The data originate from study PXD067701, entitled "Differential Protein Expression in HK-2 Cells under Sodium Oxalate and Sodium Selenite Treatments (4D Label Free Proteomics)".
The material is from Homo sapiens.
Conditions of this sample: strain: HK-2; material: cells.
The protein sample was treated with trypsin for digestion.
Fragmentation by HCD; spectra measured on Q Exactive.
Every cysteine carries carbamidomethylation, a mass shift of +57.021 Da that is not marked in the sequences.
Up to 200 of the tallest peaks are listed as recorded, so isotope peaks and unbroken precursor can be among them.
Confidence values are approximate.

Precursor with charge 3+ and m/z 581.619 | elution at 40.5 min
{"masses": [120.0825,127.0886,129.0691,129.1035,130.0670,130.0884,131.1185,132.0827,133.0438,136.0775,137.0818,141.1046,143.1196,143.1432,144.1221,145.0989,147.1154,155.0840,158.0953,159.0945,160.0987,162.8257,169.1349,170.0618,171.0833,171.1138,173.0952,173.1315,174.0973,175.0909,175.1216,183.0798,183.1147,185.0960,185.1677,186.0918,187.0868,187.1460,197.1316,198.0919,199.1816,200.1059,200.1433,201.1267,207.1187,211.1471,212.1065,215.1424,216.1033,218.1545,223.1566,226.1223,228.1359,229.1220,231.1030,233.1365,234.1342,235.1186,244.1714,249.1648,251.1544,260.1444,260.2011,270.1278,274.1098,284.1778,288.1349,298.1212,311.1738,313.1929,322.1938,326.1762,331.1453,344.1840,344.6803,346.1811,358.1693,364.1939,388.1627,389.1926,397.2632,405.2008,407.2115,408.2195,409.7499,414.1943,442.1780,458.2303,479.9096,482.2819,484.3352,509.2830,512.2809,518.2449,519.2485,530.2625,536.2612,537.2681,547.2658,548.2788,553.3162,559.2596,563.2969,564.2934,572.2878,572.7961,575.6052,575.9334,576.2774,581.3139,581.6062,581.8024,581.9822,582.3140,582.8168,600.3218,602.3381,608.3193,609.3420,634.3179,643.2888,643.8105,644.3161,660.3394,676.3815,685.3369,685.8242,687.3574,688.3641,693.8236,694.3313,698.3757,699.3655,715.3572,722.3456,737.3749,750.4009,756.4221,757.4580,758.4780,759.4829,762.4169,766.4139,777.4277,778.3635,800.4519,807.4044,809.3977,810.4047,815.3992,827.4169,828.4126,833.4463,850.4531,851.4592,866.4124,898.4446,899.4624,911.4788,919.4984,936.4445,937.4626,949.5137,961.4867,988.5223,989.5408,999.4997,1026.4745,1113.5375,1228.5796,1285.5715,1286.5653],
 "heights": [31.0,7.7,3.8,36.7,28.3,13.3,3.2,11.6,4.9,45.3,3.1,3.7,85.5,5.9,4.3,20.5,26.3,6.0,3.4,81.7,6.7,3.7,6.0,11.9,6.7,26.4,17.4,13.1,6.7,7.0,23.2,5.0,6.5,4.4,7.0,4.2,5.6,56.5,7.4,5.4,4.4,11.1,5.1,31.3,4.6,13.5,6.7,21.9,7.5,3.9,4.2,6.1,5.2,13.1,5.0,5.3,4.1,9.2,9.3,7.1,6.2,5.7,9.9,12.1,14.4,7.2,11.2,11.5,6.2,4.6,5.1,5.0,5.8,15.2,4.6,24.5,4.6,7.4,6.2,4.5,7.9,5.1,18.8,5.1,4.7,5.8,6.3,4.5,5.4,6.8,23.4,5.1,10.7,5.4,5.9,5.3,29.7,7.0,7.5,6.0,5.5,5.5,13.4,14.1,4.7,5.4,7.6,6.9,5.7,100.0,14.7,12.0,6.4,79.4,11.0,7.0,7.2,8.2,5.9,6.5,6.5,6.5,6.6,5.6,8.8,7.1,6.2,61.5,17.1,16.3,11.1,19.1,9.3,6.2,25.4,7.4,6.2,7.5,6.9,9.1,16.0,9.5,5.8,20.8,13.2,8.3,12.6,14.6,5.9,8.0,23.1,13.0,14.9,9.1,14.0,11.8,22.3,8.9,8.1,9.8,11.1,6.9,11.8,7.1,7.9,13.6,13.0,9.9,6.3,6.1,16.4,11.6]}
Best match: AVWTGDNTAEWDHLK
Confidence: high
Elemental formula: C78H111N21O25; Theoretical neutral mass: 1741.8060 Da; Intensity explained: 24%; Bond coverage: 13 of 14; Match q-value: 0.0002; Protein match: Neutral alpha-glucosidase AB (GANAB, Q14697); Organism: Homo sapiens; Measured neutral mass: 1741.835 Da; Cleavage: one end was not made by the enzyme
What each peak is: 129.1035 [y1-H2O] | 130.0884 [y1-NH3] | 143.1196 [a2] | 144.1221 [a2 M+1] | 147.1154 [y1] | 159.0945 [imm W] | 160.0987 [imm W M+1] | 171.1138 [b2] | 260.2011 [y2] | 397.2632 [y3] | 405.2008 [y6-H2O(2+)] | 512.2809 [y4] | 548.2788 [y9-H2O(2+)] | 575.6052 [parent-H2O(3+)] | 643.2888 [y11(2+)] | 693.8236 [y12(2+)] | 694.3313 [y12(2+) M+1] | 698.3757 [y5] | 778.3635 [y13-NH3(2+)] | 809.3977 [y6-H2O] | 810.4047 [y6-H2O M+1] | 827.4169 [y6] | 898.4446 [y7] | 999.4997 [y8] | 1113.5375 [y9] | 1228.5796 [y10] | 1285.5715 [y11] | 1286.5653 [y11 M+1]